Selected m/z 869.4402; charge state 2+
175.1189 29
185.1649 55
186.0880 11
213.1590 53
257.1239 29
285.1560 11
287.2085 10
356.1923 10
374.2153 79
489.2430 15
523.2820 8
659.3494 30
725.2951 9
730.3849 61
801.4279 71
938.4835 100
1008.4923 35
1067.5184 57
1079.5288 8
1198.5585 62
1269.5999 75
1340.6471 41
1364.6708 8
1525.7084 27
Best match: IVGQAAMEHAAGLDAQR, 0.99
Modified residues: none
Molecular formula: C72H120N24O24S
Precursor error: +1.8 ppm
Explained intensity: 98%
Bond coverage: 12 of 16
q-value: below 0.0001
Explained peaks:
* 175.1189 = y1
* 185.1649 = a2
* 186.0880 = int GQ
* 213.1590 = b2
* 257.1239 = int GQA
* 285.1560 = int VGQ
* 356.1923 = int VGQA
* 374.2153 = y3
* 489.2430 = y4
* 523.2820 = b6-NH3
* 659.3494 = y6
* 730.3849 = y7
* 801.4279 = y8
* 938.4835 = y9
* 1008.4923 = b10
* 1067.5184 = y10
* 1079.5288 = b11
* 1198.5585 = y11
* 1269.5999 = y12
* 1340.6471 = y13
* 1364.6708 = b14
* 1525.7084 = y15

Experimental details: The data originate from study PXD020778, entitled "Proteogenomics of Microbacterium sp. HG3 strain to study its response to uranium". The sample was prepared from Microbacterium sp. Sample details: strain: HG3. Proteolysis: trypsin. Recorded on Q Exactive HF.